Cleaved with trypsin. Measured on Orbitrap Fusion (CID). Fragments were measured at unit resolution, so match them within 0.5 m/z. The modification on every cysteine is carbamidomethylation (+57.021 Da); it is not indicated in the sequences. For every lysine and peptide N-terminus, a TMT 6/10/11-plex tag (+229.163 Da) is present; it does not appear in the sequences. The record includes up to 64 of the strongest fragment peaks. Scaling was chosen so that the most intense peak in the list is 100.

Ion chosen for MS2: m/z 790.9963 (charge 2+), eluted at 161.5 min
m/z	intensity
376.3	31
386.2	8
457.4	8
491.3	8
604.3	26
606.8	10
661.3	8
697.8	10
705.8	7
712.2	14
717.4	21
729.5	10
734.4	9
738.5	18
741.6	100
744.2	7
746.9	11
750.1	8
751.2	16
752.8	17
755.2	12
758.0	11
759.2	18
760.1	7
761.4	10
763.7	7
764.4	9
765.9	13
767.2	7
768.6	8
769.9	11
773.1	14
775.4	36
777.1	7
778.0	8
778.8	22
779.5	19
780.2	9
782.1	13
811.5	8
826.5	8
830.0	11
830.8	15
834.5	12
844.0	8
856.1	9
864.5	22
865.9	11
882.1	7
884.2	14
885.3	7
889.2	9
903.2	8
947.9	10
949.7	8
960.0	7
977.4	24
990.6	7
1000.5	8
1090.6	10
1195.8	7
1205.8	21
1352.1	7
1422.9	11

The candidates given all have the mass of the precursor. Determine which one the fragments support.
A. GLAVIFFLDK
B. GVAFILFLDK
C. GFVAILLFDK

Option B. Matched b and y ions per candidate: 8 for A, 13 for B and 10 for C.

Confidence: 99%
Assignments:
m/z 376.3: y1
m/z 604.3: b4 or y3
m/z 977.4: y6 or b7
m/z 864.5: y5
m/z 717.4: b5
m/z 1205.8: b9
m/z 751.2: y4
m/z 782.1: p-H2O++
m/z 1090.6: b8
m/z 734.4: y4-NH3
m/z 457.4: b3
m/z 491.3: y2
m/z 386.2: b2
m/z 1195.8: y8